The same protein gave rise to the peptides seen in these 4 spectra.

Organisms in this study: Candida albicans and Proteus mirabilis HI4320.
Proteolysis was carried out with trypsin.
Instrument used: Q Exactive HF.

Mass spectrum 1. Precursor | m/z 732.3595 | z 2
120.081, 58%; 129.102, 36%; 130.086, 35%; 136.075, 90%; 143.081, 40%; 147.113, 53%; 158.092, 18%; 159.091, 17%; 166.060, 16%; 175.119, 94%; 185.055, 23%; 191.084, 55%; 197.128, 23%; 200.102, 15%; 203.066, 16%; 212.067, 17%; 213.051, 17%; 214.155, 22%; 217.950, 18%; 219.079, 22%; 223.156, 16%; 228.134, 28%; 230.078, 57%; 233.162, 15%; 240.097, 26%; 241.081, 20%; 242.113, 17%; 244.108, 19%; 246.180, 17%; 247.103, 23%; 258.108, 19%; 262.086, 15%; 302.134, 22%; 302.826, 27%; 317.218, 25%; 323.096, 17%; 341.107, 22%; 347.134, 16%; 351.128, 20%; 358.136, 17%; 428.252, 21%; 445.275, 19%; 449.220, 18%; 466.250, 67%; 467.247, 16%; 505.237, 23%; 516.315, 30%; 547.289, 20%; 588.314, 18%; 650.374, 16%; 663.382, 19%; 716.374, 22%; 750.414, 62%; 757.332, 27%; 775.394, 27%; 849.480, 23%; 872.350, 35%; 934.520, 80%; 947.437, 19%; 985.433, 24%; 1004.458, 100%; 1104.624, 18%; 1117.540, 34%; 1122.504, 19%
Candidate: DNQEQVSFAQAVK
P(correct): 99%
Labelled peaks: 120.081 -> F immonium | 129.102 -> y1-H2O | 130.086 -> y1-NH3 | 147.113 -> y1 | 212.067 -> b2-H2O | 213.051 -> b2-NH3 | 230.078 -> b2 | 246.180 -> y2 | 317.218 -> y3 | 341.107 -> b3-NH3 | 358.136 -> b3 | 428.252 -> y4-NH3 | 445.275 -> y4 | 516.315 -> y5 | 663.382 -> y6 | 750.414 -> y7 | 849.480 -> y8

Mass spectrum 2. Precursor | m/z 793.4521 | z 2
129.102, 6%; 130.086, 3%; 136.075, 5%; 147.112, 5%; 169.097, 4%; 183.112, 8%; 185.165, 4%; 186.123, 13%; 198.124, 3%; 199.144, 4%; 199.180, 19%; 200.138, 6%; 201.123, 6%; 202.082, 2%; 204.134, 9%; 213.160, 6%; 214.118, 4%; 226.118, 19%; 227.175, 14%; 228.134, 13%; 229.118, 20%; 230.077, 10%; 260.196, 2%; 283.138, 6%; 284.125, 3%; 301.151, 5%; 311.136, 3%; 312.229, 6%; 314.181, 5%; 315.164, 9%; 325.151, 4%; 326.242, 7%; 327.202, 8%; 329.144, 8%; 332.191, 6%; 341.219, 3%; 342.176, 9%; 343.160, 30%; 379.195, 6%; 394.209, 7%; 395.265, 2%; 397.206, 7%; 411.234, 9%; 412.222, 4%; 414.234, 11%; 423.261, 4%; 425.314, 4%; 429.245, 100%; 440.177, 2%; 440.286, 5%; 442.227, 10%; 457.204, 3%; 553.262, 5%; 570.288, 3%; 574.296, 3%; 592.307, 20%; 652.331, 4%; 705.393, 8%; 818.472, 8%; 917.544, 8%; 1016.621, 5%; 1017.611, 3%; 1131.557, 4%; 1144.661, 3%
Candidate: LDNVQVVILYPQGK
P(correct): 99%
Labelled peaks: 129.102 -> y1-H2O | 130.086 -> y1-NH3 | 136.075 -> Y immonium | 147.112 -> y1 | 185.165 -> int(VI-CO) | 186.123 -> y2-H2O | 198.124 -> int(PQ-CO) | 199.144 -> int(VV) | 199.180 -> int(IL-CO) | 200.138 -> int(VQ-CO) | 201.123 -> a2 | 202.082 -> int(DN-CO) | 204.134 -> y2 | 213.160 -> int(VI) | 214.118 -> int(NV) | 226.118 -> int(PQ) | 227.175 -> int(IL) | 228.134 -> int(VQ) | 229.118 -> b2 | 230.077 -> int(DN) | 283.138 -> int(PQG) | 312.229 -> int(VVI) | 314.181 -> y3-H2O | 315.164 -> a3 | 325.151 -> b3-H2O | 326.242 -> int(VIL) | 327.202 -> int(VQV) | 329.144 -> int(DNV) | 332.191 -> y3 | 342.176 -> int(NVQ) | 343.160 -> b3 | 411.234 -> y4-H2O | 412.222 -> y4-NH3 | 414.234 -> a4 | 425.314 -> int(VVIL) | 429.245 -> y4 | 440.286 -> int(QVVI) | 442.227 -> b4 | 457.204 -> int(DNVQ) | 553.262 -> b5-NH3 | 570.288 -> b5 | 592.307 -> y5 | 652.331 -> b6-NH3 | 705.393 -> y6 | 818.472 -> y7 | 917.544 -> y8 | 1016.621 -> y9 | 1144.661 -> y10

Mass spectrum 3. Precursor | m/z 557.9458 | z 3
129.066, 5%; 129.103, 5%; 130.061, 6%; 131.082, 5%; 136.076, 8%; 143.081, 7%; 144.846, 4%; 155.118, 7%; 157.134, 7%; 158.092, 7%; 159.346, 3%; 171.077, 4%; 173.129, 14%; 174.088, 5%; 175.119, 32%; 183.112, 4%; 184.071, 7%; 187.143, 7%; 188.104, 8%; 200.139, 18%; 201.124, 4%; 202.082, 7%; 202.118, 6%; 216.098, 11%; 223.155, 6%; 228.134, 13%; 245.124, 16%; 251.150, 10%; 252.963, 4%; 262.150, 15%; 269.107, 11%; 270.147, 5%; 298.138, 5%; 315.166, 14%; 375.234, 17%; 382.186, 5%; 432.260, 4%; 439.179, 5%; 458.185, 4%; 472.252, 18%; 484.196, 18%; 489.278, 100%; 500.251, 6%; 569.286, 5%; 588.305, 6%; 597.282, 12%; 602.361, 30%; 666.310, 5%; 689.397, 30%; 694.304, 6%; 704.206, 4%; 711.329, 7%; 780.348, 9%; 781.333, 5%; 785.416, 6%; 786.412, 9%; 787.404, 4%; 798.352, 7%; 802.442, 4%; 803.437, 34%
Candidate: NTMHLNSANSINISR
P(correct): 99%
Labelled peaks: 158.092 -> y1-NH3 | 173.129 -> int(SI-CO) | 174.088 -> int(NS-CO) | 175.119 -> y1 | 183.112 -> int(SI-H2O) | 184.071 -> int(NS-H2O) | 188.104 -> a2 | 200.139 -> int(LN-CO) | 201.124 -> int(SI) | 202.082 -> int(NS) | 216.098 -> b2 | 223.155 -> int(HL-CO) | 228.134 -> int(LN) | 245.124 -> y2-NH3 | 251.150 -> int(HL) | 262.150 -> y2 | 269.107 -> int(MH) | 315.166 -> int(LNS) | 375.234 -> y3 | 472.252 -> y4-NH3 | 484.196 -> b4 | 489.278 -> y4 | 569.286 -> a5 | 597.282 -> b5 | 602.361 -> y5 | 689.397 -> y6 | 694.304 -> b6-NH3 | 711.329 -> b6 | 780.348 -> b7-H2O | 781.333 -> b7-NH3 | 786.412 -> y7-NH3 | 798.352 -> b7 | 803.437 -> y7

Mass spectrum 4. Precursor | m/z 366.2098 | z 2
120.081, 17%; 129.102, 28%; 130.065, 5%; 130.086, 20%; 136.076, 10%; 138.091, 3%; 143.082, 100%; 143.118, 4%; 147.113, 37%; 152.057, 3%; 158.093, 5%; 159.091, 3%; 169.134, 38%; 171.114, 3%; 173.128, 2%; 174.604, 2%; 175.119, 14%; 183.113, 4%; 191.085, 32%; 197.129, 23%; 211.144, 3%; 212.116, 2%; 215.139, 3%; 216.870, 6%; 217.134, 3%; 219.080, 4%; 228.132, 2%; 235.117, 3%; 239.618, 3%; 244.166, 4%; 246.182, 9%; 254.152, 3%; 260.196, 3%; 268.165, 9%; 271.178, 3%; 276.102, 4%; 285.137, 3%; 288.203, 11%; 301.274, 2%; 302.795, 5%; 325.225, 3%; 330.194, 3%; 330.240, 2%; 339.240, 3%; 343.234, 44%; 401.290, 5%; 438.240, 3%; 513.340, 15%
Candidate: SMGLPVK
P(correct): 95%
Labelled peaks: 129.102 -> y1-H2O | 130.086 -> y1-NH3 | 147.113 -> y1 | 191.085 -> a2 | 219.080 -> b2 | 246.182 -> y2 | 268.165 -> int(GLP) | 276.102 -> b3 | 325.225 -> y3-H2O | 343.234 -> y3 | 513.340 -> y5

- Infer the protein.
  Threonine synthase (thrC, B4F2U9, Proteus mirabilis).

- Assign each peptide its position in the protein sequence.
  DNQEQVSFAQAVK (8-20), LDNVQVVILYPQGK (148-161), NTMHLNSANSINISR (204-218), SMGLPVK (261-267).

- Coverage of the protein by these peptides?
  49/430 residues (11%).